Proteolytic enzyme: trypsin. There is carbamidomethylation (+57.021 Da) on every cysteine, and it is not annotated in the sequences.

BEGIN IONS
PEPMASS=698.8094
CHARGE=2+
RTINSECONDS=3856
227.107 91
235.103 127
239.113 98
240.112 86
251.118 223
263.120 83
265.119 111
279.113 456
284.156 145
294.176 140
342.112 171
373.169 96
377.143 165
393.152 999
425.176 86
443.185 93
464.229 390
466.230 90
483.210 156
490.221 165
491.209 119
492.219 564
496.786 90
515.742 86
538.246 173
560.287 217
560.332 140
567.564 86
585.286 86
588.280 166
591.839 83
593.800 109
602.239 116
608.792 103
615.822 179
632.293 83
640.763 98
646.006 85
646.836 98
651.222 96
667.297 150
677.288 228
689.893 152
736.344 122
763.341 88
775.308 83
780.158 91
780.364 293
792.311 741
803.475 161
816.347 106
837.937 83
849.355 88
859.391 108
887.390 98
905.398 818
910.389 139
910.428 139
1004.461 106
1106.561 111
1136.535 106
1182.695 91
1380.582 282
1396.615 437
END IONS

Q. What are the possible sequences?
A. MFNVIDSFDTHA
How sure: 99%

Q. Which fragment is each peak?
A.
227.107: y(2)
443.185: y(4)
677.288: y(6)
792.311: y(7)
905.398: y(8)
1004.461: y(9)
279.113: b(2)
393.152: b(3)
492.219: b(4)
425.176: y(4)-18
887.390: y(8)-18
588.280: b(5)-17
251.118: a(2)
464.229: a(4)
1396.615: p

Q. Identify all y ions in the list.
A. y2, y4, y6, y7, y8 and y9.